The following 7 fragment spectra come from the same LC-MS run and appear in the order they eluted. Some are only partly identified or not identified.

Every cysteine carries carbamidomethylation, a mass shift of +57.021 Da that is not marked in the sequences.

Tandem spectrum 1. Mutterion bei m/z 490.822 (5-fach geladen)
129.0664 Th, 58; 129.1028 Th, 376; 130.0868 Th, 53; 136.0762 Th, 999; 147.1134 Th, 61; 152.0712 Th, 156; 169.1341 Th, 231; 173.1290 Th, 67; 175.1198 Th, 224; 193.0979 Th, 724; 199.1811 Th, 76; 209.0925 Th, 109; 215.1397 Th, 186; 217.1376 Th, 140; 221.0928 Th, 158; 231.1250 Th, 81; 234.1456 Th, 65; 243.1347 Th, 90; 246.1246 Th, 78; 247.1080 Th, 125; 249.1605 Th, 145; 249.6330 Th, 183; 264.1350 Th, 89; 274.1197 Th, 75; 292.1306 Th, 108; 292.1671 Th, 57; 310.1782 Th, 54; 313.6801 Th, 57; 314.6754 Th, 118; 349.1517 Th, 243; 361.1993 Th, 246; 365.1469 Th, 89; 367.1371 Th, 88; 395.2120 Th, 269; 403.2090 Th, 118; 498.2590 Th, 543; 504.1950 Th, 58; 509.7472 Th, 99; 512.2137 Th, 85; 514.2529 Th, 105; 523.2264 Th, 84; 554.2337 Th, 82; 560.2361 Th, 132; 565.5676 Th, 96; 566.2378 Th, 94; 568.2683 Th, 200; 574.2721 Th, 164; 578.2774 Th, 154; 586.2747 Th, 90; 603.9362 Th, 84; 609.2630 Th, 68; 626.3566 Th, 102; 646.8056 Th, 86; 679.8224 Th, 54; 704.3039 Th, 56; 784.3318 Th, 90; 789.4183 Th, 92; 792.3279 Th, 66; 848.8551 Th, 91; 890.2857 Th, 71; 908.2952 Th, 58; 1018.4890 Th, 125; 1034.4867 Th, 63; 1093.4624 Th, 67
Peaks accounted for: -
Candidates, best first: not identified
Neutral mass: 2449.074 Da

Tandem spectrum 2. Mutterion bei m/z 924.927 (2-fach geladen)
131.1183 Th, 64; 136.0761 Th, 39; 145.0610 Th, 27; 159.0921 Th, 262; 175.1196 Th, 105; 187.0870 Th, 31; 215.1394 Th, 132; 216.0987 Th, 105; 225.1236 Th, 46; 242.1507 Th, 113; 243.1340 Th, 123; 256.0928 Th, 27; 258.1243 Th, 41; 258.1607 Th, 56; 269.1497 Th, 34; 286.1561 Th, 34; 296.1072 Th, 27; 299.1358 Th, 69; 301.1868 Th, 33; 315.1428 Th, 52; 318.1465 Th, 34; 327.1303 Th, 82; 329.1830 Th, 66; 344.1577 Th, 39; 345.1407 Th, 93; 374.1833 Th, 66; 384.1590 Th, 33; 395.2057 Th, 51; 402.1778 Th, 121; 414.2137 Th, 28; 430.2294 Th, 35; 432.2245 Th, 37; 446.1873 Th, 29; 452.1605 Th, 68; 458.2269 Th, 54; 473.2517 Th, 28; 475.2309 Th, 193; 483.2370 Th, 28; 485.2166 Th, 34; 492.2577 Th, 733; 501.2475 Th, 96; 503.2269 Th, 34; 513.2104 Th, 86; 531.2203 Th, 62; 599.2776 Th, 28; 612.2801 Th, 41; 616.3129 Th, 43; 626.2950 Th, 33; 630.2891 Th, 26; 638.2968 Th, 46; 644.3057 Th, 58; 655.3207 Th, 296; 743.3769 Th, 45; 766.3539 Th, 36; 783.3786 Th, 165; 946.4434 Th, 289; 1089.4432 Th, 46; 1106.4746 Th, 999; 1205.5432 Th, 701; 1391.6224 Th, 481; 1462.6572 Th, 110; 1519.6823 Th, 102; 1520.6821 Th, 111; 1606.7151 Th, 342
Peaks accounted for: y1 +R (175.1196), y3 +GY (395.2057), y4 +P (492.2577), y5 +Y (655.3207), y6 +Q (783.3786), y7 +Y (946.4434), y8 +C (1106.4746), y9 +V (1205.5432), y10 +W (1391.6224), y11 +A (1462.6572), y12 +G (1519.6823), y13 +S (1606.7151), b2 +IQ(+0.98) (243.1340), b5 +SGA (458.2269), b6 +W (644.3057), b7 +V (743.3769), y4-NH3 (475.2309), y5-NH3 (638.2968), y6-NH3 (766.3539), y8-NH3 (1089.4432), b2-H2O (225.1236), b6-H2O (626.2950), a2 (215.1394), a5 (430.2294), a6 (616.3129), int. SG (145.0610), int. SGA (216.0987), int. AW (258.1243), int. WV-CO (258.1607), int. WV (286.1561), int. YPG (318.1465), int. Q(+0.98)SGA (345.1407), int. SGAW (402.1778), int. GAWV (414.2137), int. WVC (446.1873), int. CYQ (452.1605), imm Y (136.0761), imm W (159.0921), y12 M+1 (1520.6821)
Candidates, best first: {"IQ(+0.98)SGAWVCYQYPGYR": "high, 98%"}
From protein: Beta-crystallin A3 (CRYBA1, P05813)
Protein's organism: Homo sapiens
Neutral mass: 1847.839 Da
Stretches of unproven order: I1-Q2, G13-Y14

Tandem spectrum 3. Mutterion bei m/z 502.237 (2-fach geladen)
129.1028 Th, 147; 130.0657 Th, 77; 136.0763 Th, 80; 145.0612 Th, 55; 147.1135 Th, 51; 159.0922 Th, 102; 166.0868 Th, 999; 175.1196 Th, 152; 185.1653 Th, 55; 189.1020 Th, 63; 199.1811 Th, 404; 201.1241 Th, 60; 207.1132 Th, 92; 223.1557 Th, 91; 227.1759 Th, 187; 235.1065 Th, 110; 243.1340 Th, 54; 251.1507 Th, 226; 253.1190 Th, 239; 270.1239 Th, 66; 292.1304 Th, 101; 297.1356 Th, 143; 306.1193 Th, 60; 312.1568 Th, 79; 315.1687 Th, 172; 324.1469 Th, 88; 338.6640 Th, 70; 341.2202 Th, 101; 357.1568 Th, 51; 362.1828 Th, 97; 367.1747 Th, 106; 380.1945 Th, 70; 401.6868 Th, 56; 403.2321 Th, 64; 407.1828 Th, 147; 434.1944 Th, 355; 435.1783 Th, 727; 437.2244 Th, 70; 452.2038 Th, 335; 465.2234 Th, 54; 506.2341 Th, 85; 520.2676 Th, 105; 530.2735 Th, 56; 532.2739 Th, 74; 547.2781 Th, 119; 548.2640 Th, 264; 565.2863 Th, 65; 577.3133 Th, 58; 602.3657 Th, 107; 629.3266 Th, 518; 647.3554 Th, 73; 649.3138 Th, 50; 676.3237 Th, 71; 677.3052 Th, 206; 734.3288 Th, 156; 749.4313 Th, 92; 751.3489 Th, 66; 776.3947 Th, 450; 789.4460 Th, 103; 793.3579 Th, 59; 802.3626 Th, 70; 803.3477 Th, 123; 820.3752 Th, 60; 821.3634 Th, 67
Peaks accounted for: y1 +F (166.0868), y2 +S (253.1190), b3 +QWH (452.2038), b4 +L (565.2863), b6 +EG (751.3489), y2-H2O (235.1065), y3-H2O (292.1304), b2-H2O (297.1356), b3-H2O (434.1944), b3-NH3 (435.1783), b4-H2O (547.2781), b4-NH3 (548.2640), b5-H2O (676.3237), b5-NH3 (677.3052), b5-H2O++ (338.6640), b6-NH3 (734.3288), b6-H2O++ (367.1747), b7-H2O (820.3752), b7-NH3 (821.3634), int. GS (145.0612), int. HL-CO (223.1557), int. LE (243.1340), int. HL (251.1507), int. WH (324.1469), int. HLE-H2O (362.1828), int. HLE (380.1945), imm W (159.0922)
Candidates, best first: {"QWHLEGSF": "fairly high, 95%"}
From protein: Beta-crystallin B1 (CRYBB1, P53674)
Protein's organism: Homo sapiens
Neutral mass: 1002.459 Da
Stretches of unproven order: Q1-H3, E5-G6

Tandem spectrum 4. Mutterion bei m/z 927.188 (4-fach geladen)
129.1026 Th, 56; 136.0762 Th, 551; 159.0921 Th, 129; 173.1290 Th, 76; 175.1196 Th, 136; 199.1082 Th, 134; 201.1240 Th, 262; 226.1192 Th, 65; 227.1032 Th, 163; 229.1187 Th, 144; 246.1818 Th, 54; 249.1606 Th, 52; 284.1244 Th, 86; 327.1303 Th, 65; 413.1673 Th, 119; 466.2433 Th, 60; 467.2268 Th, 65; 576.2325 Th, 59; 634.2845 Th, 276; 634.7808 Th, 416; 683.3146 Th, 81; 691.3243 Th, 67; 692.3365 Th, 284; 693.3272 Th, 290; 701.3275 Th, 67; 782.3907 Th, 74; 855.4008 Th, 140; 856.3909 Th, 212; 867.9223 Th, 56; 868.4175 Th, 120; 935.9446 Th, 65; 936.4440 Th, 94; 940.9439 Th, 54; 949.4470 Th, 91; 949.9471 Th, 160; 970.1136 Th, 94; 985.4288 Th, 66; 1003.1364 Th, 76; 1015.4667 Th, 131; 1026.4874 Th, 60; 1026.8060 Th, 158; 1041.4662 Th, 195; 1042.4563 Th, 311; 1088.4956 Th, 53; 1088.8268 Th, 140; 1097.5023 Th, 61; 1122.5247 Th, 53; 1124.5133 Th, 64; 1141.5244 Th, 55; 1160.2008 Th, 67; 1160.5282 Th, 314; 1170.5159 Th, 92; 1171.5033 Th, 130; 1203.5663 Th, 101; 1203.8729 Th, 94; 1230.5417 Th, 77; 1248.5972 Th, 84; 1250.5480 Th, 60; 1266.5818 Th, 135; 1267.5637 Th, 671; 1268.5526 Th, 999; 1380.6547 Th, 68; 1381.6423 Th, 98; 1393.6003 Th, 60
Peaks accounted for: y1 +R (175.1196), y3 +YQ (466.2433), y5 +PE (692.3365), y6 +Y (855.4008), b2 +VE (229.1187), b7 (701.3275), b11 (1248.5972), b16++ (867.9223), b17++ +Y (949.4470), y17-H2O++ (1041.4662), b7-H2O (683.3146), b8-H2O (782.3907), b17-NH3++ (940.9439), a2 (201.1240), imm Y (136.0762), imm W (159.0921), b17++ M+1 (949.9471)
Candidates, best first: {"VEGGTWAVYERPNFAGYMYILPQGEYPEYQR and a sodium ion in place of a proton (+21.982 Da), position not fixed by the fragments": "low, 40%", "anything else": "low, 60%"}
Neutral mass: 3704.723 Da

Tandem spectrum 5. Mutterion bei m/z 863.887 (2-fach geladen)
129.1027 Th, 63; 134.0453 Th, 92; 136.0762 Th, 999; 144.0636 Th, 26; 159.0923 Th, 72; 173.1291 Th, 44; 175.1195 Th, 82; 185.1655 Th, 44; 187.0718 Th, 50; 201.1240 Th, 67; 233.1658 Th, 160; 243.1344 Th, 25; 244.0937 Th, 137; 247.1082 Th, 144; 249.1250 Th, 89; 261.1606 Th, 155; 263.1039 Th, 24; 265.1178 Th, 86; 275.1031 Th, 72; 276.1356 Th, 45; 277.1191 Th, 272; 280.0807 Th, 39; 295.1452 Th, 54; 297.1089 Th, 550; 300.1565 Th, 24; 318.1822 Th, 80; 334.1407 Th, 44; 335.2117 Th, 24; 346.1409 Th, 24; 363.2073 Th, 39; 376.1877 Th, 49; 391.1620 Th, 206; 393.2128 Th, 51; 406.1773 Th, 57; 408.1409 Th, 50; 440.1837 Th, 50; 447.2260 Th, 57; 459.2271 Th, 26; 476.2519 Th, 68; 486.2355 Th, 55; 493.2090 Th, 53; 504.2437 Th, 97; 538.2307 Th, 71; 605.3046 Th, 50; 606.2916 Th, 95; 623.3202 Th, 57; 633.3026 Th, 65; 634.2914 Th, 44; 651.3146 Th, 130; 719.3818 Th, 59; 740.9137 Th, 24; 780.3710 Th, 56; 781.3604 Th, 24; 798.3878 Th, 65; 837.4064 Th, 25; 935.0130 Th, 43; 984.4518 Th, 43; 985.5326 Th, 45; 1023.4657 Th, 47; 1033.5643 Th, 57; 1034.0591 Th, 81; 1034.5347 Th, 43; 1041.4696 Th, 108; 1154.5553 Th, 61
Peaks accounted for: y1 +D (134.0453), y2 +Y (297.1089), b2 +LF (261.1606), b3 +D (376.1877), b4 +Q (504.2437), b5 +F (651.3146), b6 +F (798.3878), b8 +GE (984.4518), b9 +G (1041.4696), b10 +L (1154.5553), y3-H2O (408.1409), b4-H2O (486.2355), b5-H2O (633.3026), b5-NH3 (634.2914), b6-H2O (780.3710), b6-NH3 (781.3604), b9-H2O (1023.4657), a2 (233.1658), a4 (476.2519), a5 (623.3202), int. GE (187.0718), int. DQ (244.0937), int. FE-CO (249.1250), int. FD (263.1039), int. QF (276.1356), int. FE (277.1191), int. FF (295.1452), int. EGL (300.1565), int. GLF (318.1822), int. FGE (334.1407), int. FDQ (391.1620), int. FEY (440.1837), int. EGLF (447.2260), int. FDQF (538.2307), imm Y (136.0762)
Candidates, best first: {"LFDQFFGEGLFEYD": "high, 99%"}
From protein: Alpha-crystallin A chain (CRYAA, P02489)
Protein's organism: Homo sapiens
Neutral mass: 1725.759 Da
Stretches of unproven order: L1-F2, G7-E8, F11-E12

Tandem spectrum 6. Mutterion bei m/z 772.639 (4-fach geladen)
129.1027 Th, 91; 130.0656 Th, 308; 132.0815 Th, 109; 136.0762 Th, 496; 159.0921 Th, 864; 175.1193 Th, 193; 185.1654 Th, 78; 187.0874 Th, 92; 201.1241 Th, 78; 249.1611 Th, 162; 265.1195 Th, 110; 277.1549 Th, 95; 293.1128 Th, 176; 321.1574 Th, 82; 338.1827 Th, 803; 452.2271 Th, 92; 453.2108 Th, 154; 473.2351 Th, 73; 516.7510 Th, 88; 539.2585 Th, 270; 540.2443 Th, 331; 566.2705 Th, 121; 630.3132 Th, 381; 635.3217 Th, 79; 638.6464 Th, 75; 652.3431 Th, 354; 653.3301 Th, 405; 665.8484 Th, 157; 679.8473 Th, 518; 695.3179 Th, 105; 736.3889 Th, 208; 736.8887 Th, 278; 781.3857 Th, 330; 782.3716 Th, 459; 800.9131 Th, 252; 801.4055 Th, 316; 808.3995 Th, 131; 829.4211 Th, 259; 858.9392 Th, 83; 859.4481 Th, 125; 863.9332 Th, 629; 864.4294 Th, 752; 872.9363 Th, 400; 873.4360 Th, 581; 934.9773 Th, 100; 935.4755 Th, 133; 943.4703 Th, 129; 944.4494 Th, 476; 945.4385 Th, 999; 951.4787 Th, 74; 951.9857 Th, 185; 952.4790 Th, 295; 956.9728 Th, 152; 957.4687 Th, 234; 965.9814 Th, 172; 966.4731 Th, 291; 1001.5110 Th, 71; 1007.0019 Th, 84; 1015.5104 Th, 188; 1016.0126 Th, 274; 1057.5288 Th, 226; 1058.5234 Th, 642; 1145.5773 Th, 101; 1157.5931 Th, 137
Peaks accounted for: y1 +R (175.1193), y2 +Y (338.1827), y3 +N(+0.98) (453.2108), y4 +S (540.2443), y5 +L (653.3301), y6 +E (782.3716), y7 +Y (945.4385), y8 +L (1058.5234), y9 +V (1157.5931), b4 (566.2705), b5 +E (695.3179), b6 +I (808.3995), b7++ +H (473.2351), b8++ +S (516.7510), b9 +L (1145.5773), b10++ +N (630.3132), b11++ +V (679.8473), b12++ +L (736.3889), b13++ +E (800.9131), b14++ +G (829.4211), b15++ +S (872.9363), b16++ +W (965.9814), b17++ +V (1015.5104), y2-NH3 (321.1574), y5-H2O (635.3217), b15-H2O++ (863.9332), b15-NH3++ (864.4294), b16-H2O++ (956.9728), b16-NH3++ (957.4687), b17-NH3++ (1007.0019), int. SL (201.1241), int. LY-CO (249.1611), int. YE-CO (265.1195), int. LY (277.1549), int. YE (293.1128), int. HSLN (452.2271), imm Y (136.0762), imm W (159.0921), b12++ M+1 (736.8887), b15++ M+1 (873.4360), b17++ M+1 (1016.0126)
Candidates, best first: {"FRFN(+0.98)EIHSLNVLEGSWVLYELSN(+0.98)YR": "fairly high, 95%"}
From protein: Gamma-crystallin D (CRYGD, P07320)
Protein's organism: Homo sapiens
Neutral mass: 3086.527 Da
Stretches of unproven order: F1-N4

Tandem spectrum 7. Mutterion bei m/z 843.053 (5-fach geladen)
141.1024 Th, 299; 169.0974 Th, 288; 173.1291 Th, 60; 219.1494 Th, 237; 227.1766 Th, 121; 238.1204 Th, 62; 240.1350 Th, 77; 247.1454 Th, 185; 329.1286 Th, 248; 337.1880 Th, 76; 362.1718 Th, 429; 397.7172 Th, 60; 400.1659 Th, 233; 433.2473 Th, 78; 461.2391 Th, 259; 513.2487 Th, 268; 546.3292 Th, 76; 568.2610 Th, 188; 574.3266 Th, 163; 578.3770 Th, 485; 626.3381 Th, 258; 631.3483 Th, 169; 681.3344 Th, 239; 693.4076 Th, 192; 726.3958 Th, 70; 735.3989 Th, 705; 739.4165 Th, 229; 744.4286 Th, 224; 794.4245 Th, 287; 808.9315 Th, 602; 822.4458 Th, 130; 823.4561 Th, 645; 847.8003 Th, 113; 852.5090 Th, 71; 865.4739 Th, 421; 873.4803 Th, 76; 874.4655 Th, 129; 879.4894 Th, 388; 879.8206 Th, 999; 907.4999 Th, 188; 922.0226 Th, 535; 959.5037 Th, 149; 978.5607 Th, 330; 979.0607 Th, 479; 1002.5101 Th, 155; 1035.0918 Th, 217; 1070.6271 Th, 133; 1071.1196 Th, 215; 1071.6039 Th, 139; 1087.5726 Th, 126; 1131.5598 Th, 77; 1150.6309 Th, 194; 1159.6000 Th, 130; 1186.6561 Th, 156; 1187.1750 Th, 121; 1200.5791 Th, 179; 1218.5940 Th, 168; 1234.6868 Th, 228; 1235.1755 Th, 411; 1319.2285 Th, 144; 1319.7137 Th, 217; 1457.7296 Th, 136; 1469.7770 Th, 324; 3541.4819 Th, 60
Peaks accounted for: y4 (578.3770), y5 +N(+0.98) (693.4076), y6 +E (822.4458), y7 +H (959.5037), y8 +Q (1087.5726), y12 (1469.7770), y12++ (735.3989), y13++ +F (808.9315), y14++ +L (865.4739), y15++ +L (922.0226), y16++ +L (978.5607), y17++ +L (1035.0918), y18++ +A (1070.6271), y19++ +C (1150.6309), y21++ +PA (1234.6868), y21+++ (823.4561), y23+++ +PA (879.4894), b2 +FV (247.1454), b3 +D (362.1718), b4 +V (461.2391), b5 +L (574.3266), b6 +G (631.3483), b7 +L (744.4286), b8 +E (873.4803), b9 +E (1002.5101), b10 +E (1131.5598), b11 +S (1218.5940), y12-H2O++ (726.3958), b11-H2O (1200.5791), b14-H2O (1457.7296), a2 (219.1494), a4 (433.2473), a5 (546.3292), int. PA-CO (141.1024), int. PA (169.0974), int. LL (227.1766), int. APA (240.1350), int. PAC (329.1286), int. PAPA (337.1880), int. APAC (400.1659), int. PACAL (513.2487), int. PACALL (626.3381), y23+++ M+1 (879.8206), y16++ M+1 (979.0607), y18++ M+1 (1071.1196)
Candidates, best first: {"FVDVLGLEEESLGSVPAPACALLLLFPLTAQHEN(+0.98)FRKK via the M+1 peak": "medium, 65%", "anything else": "very low, 35%"}
Neutral mass: 4210.229 Da (M+1 peak)

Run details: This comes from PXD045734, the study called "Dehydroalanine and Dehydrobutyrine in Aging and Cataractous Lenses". The sample is from Homo sapiens. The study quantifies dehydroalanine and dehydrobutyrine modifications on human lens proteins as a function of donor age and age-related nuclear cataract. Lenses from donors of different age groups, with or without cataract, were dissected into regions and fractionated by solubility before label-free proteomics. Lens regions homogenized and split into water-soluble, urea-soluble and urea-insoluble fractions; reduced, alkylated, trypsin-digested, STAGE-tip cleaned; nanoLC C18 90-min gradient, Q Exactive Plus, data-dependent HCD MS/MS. Experimental condition: material: lens fiber cells; extract: urea-insoluble fraction; lens region: outer nucleus. Proteolytic enzyme: trypsin. Which fragmentation method? HCD.